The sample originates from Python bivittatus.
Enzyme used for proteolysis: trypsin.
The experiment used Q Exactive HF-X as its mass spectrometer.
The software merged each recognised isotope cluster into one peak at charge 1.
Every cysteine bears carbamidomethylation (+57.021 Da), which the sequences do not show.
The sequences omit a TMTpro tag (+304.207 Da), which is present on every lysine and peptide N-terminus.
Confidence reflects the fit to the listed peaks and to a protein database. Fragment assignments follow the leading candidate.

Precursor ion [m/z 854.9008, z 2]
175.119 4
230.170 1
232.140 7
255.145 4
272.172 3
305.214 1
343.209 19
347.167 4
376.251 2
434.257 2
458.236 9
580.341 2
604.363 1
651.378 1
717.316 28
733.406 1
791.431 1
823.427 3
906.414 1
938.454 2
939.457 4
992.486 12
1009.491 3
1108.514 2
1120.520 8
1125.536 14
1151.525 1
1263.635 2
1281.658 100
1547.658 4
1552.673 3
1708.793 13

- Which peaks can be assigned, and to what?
  y1 = 175.119; y2 = 232.140; cleaved tag = 305.214; y3 = 347.167; b1 = 434.257; b3 = 604.363; y7 = 717.316; b4 = 733.406; b7 = 992.486; precursor = 1708.793

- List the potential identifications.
  EGLESGDPGTDDGR
Confidence in the match: near certain, 99%
Other possibilities: n/a

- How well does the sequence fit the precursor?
  The theoretical m/z is 854.9009, which gives an error of -0.1 ppm.

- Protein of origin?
  Aspartyl/asparaginyl beta-hydroxylase isoform X1 (ASPH, A0A9F2NPF5), residues 525 to 538.

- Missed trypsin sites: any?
  None.

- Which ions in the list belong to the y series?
  y1, y2, y3 and y7.